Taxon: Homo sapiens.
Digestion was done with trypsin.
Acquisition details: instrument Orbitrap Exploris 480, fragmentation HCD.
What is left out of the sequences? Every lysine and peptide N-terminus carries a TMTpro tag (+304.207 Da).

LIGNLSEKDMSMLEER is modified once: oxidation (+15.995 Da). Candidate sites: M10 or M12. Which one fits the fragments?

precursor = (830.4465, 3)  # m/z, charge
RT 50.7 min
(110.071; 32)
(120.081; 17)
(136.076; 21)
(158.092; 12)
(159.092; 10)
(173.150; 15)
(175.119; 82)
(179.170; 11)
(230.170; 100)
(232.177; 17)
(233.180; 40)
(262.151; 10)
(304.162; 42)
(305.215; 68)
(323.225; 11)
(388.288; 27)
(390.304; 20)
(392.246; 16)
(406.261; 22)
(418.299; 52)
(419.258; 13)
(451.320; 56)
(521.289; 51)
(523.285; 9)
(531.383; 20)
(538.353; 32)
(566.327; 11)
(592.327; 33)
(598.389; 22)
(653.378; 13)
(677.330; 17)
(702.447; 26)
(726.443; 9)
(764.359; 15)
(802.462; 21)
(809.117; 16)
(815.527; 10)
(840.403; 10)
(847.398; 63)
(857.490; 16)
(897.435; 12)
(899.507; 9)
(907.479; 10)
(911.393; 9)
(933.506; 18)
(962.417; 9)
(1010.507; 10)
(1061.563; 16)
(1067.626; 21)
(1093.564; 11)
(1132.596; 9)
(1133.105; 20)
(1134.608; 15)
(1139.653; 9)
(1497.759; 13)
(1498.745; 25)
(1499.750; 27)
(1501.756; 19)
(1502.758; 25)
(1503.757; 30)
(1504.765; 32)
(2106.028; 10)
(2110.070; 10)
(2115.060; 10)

The fragment evidence, y5 at 677.330 and y6 at 764.359, agrees with M10 but not with M12. M10 carries the modification: LIGNLSEKDM(+15.99)SMLEER.

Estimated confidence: 99%
Marked peaks: 158.09: y1-NH3, 175.12: y1, 304.16: y2, 305.22: tag ion, 390.30: a1, 418.30: b1, 531.38: b2, 677.33: y5, 702.45: b4, 764.36: y6, 809.12: precursor-CH4SO^3, 815.53: b5, 847.40: y7-CH4SO, 911.39: y7